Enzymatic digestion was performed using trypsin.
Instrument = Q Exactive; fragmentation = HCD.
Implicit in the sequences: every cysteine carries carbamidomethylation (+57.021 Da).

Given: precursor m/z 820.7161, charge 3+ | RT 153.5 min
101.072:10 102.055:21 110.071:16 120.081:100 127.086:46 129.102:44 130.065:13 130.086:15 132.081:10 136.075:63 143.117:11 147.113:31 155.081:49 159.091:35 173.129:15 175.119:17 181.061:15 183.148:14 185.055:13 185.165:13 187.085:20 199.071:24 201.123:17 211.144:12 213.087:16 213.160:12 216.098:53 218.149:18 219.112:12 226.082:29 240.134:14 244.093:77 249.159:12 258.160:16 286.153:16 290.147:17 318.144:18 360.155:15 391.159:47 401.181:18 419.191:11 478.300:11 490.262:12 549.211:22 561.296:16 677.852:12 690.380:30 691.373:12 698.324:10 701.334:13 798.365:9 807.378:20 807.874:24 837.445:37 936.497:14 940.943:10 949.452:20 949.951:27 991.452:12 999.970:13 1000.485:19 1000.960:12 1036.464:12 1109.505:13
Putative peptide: NEFATGGGIPDLIAVYQDASGQAK plus a calcium ion in place of two protons (+37.947 Da), site not determined
Probability: 0.40
Alternative assignments: something else (confidence 0.60)
Peak annotations:
101.072:10(Q immonium) 102.055:21(E immonium) 110.071:16(n/a) 120.081:100(F immonium) 127.086:46(n/a) 129.102:44(y1-H2O) 130.065:13(n/a) 130.086:15(y1-NH3) 132.081:10(n/a) 136.075:63(Y immonium) 143.117:11(n/a) 147.113:31(y1) 155.081:49(n/a) 159.091:35(n/a) 173.129:15(n/a) 175.119:17(n/a) 181.061:15(n/a) 183.148:14(int(IP-CO)) 185.055:13(n/a) 185.165:13(n/a) 187.085:20(n/a) 199.071:24(n/a) 201.123:17(y2-NH3) 211.144:12(int(IP)) 213.087:16(n/a) 213.160:12(n/a) 216.098:53(a2) 218.149:18(y2) 219.112:12(int(FA)) 226.082:29(b2-H2O) 240.134:14(n/a) 244.093:77(b2) 249.159:12(n/a) 258.160:16(n/a) 286.153:16(n/a) 290.147:17(n/a) 318.144:18(n/a) 360.155:15(n/a) 391.159:47(b3) 401.181:18(n/a) 419.191:11(n/a) 478.300:11(n/a) 490.262:12(y5) 549.211:22(n/a) 561.296:16(y6) 677.852:12(n/a) 690.380:30(n/a) 691.373:12(n/a) 698.324:10(n/a) 701.334:13(n/a) 798.365:9(y15-H2O²⁺) 807.378:20(y15²⁺) 807.874:24(y15²⁺ 13C) 837.445:37(n/a) 936.497:14(n/a) 940.943:10(y19-NH3²⁺) 949.452:20(y19²⁺) 949.951:27(y19²⁺ 13C) 991.452:12(y20-NH3²⁺) 999.970:13(y20²⁺) 1000.485:19(n/a) 1000.960:12(n/a) 1036.464:12(n/a) 1109.505:13(n/a)